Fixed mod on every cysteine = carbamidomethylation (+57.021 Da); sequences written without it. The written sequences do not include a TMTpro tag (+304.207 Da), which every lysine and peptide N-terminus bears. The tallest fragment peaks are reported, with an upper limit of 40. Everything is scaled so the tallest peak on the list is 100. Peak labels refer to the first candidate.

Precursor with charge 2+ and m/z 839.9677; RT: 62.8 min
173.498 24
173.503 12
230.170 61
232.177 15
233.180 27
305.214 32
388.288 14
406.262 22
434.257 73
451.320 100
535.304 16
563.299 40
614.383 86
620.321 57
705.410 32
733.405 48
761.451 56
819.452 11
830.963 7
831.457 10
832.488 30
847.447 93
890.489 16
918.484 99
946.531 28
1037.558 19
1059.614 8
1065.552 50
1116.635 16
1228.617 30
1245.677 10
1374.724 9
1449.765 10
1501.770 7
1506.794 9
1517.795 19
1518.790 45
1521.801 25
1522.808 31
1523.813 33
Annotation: 305.214 is whole tag, 406.262 is a1, 434.257 is b1, 451.320 is y1, 535.304 is a2, 563.299 is b2, 614.383 is y2, 620.321 is b3, 705.410 is a4, 733.405 is b4, 761.451 is y3, 819.452 is a5, 830.963 is precursor-H2O++, 831.457 is precursor-NH3++, 832.488 is y4, 847.447 is b5, 890.489 is a6, 918.484 is b6, 946.531 is y5, 1037.558 is a7, 1059.614 is y6, 1065.552 is b7, 1116.635 is y7, 1228.617 is b8, 1245.677 is y8
Candidate: EEGLNAFYK, probability 0.99
Modified residues: only the fixed ones
Monoisotopic mass: 1677.9223 Da
Mass error: -0.9 ppm
Explained intensity: 74%
Bond coverage: 8 of 8
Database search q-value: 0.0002
Source protein: Solute carrier family 25 member 3 (Slc25a3, P16036)
Protein's organism: Rattus norvegicus
Order not fixed by the main ion series: none

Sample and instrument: Sample from Rattus norvegicus. The peptides come from proteins digested with trypsin. Instrument and fragmentation method: Orbitrap Fusion, HCD.